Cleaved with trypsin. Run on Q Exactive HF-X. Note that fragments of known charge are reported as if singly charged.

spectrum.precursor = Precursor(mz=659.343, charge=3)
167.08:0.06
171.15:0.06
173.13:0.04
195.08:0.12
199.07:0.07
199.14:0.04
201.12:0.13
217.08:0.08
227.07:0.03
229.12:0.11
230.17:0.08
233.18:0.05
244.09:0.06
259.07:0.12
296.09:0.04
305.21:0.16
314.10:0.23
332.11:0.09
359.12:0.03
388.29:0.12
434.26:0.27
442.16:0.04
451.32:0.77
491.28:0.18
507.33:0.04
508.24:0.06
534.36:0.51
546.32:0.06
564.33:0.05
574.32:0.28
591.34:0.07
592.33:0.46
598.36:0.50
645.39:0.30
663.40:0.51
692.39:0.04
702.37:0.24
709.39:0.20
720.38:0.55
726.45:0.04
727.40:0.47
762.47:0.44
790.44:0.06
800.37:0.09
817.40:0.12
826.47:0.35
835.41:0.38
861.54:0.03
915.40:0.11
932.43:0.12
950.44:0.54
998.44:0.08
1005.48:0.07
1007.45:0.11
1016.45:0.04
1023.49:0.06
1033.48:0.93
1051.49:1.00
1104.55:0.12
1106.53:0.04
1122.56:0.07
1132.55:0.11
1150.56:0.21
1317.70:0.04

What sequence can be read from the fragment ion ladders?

Given a precursor m/z of 659.343 and a charge of 3+, the neutral mass equals 1975.007 Da.

Take water plus a proton (19.018) as the start and read the y series from the C-terminus:
y1 451.32: +432.30 = K(+304.21)
y2 598.36: +147.04 = M(+15.99)
y3 727.40: +129.04 = E
y4 826.47: +99.07 = V
From the last y ion to the intact peptide (MH+): 1149.54 = a stretch of undetermined residues

b ladder (N-terminus first), start = proton (1.007):
b1 434.26: +433.25 = E with the terminal +304.21
b2 491.28: +57.02 = G
b3 592.33: +101.05 = T
b4 720.38: +128.05 = Q
b5 835.41: +115.03 = D
b6 950.44: +115.03 = D
b7 1051.49: +101.05 = T
b8 1150.56: +99.07 = V

The peptide in the match is (+304.21)-EGTQDDTVVEM(+15.99)K(+304.21), at 1975.007 Da by calculation.

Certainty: almost certain, 99%
Peak assignments: 451.32 [y1], 598.36 [y2], 727.40 [y3], 826.47 [y4], 434.26 [b1], 491.28 [b2], 592.33 [b3], 720.38 [b4], 835.41 [b5], 950.44 [b6], 1051.49 [b7], 1150.56 [b8], 534.36 [y2-CH4SO], 663.40 [y3-CH4SO], 709.39 [y3-H2O], 762.47 [y4-CH4SO], 861.54 [y5-CH4SO], 574.32 [b3-H2O], 702.37 [b4-H2O], 817.40 [b5-H2O], 932.43 [b6-H2O], 1033.48 [b7-H2O], 1132.55 [b8-H2O], 564.33 [a3], 692.39 [a4], 1023.49 [a7], 1122.56 [a8], 171.15 [int. VV-CO], 173.13 [int. TV-CO], 199.07 [int. DT-H2O], 199.14 [int. VV], 201.12 [int. TV], 217.08 [int. DT], 229.12 [int. VE], 244.09 [int. QD], 314.10 [int. DDT-H2O], 332.11 [int. DDT], 359.12 [int. QDD], 305.21 [whole tag]